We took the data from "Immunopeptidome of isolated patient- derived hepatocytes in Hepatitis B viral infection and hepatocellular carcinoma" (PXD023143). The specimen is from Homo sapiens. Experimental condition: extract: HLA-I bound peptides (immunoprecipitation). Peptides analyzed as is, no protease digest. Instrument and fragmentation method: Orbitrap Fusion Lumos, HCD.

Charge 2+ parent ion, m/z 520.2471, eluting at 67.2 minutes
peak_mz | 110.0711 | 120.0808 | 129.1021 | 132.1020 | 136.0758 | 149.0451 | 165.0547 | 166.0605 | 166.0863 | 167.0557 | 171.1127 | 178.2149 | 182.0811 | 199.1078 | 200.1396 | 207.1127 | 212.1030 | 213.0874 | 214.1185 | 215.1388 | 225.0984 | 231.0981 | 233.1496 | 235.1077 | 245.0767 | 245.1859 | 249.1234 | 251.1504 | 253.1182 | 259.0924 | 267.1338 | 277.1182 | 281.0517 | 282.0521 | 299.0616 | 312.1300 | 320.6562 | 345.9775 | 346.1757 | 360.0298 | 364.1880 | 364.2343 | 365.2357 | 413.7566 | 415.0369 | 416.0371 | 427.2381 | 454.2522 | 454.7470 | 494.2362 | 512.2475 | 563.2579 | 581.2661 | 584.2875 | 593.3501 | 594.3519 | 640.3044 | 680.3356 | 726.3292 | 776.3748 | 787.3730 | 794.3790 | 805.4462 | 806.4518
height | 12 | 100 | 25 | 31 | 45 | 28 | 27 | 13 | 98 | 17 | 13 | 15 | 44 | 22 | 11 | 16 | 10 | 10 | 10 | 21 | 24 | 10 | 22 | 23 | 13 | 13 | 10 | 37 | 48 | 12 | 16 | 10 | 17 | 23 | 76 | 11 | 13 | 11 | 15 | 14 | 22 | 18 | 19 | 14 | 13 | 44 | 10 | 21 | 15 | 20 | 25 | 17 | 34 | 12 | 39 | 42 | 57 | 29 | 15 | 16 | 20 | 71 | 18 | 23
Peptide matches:
1. SHSSIQFSF | firm, 99%
Mods: none | Elemental formula: C47H66N12O15 | Calculated mass: 1038.4771 Da | Precursor mass error: +2.5 ppm | Bond coverage: 6 of 8 | Precursor neutral mass: 1038.480 Da | Residues whose order the peaks leave open: S1-H2, S4-I5
Ions assigned: {"110.0711": "imm(H)", "120.0808": "imm(F)", "166.0863": "y1+", "225.0984": "b2+", "235.1077": "y2-H2O+", "253.1182": "y2+", "312.1300": "b3+", "320.6562": "b6++", "494.2362": "b5-H2O+", "512.2475": "b5+", "640.3044": "b6+", "787.3730": "b7+"}